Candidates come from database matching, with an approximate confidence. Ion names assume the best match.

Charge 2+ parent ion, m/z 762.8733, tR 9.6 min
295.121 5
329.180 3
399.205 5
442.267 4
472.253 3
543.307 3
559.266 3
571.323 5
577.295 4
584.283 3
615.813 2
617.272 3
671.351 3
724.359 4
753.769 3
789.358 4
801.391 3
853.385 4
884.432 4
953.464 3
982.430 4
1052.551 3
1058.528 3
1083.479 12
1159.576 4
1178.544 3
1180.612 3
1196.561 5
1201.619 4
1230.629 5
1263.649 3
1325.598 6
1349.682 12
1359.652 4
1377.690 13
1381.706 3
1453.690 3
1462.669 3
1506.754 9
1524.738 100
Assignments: 724.359 y6, 853.385 y7 +E, 982.430 y8 +E, 1083.479 y9 +T, 1196.561 y10 +L, 1325.598 y11 +E, 1453.690 y12 +K, 329.180 b3 +AKE, 442.267 b4 +L, 543.307 b5 +T, 801.391 b7 +EE, 1058.528 b9 +KE, 1159.576 b10 +T, 1230.629 b11 +A, 615.813 b11^2+, 1377.690 b12 +F, 1178.544 y10-18, 1359.652 b12-18, 1349.682 a12, 1524.738 prec
First choice: AKELTEEKETAFE, 99%
PTMs: none
Chemical formula: C66H105N15O26
Calculated mass: 1523.7355 Da
Protein match: Malate dehydrogenase, cytoplasmic (Mdh1, P14152)
Taxon: Mus musculus
Observed mass: 1523.732 Da

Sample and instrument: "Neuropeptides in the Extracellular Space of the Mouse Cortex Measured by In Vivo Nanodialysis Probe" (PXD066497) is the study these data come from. The sample material stems from Mus musculus. No protease was used to prepare these peptides. Measurements were performed with timsTOF Pro as the instrument.